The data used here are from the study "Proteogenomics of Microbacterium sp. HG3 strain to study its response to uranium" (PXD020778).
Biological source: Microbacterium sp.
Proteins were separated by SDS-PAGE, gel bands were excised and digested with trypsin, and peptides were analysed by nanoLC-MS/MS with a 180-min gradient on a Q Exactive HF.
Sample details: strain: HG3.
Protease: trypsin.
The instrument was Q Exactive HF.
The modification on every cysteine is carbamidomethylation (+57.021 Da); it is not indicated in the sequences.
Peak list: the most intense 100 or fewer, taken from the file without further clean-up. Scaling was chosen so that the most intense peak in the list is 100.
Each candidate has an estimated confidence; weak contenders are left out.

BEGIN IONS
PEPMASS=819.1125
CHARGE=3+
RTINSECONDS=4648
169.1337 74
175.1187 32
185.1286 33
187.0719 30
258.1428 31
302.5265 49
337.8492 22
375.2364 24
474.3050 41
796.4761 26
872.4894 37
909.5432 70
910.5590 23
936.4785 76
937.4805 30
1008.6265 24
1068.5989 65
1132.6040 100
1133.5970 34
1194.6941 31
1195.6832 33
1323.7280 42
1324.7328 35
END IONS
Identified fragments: y1 +R = 175.12 | y3 +SI = 375.24 | y4 +V = 474.31 | y8 = 936.48 | y10 +PV = 1132.60 | b2 +AL = 185.13 | b8 = 796.48 | b9 +L = 909.54 | b10 +V = 1008.63 | b12 +AD = 1194.69 | b13 +E = 1323.73 | y8-CH4SO = 872.49 | y10-CH4SO = 1068.60 | int AD = 187.07 | y8 M+1 = 937.48 | b13 M+1 = 1324.73
Call: ALASRPSLLVADEPVSM[Oxidation]LDVSIR
ID confidence: probable, 90%
Could also be: none
Modified residues: oxidation on M17
Calculated monoisotopic mass: 2454.3152 Da
Precursor error: +0.2 ppm
Bonds covered: 10 of 22
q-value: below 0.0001
Precursor neutral mass: 2454.316 Da
Residues whose order the peaks leave open: A1-L2, A3-L8, A11-D12, P14-V15, S16-D19, S21-I22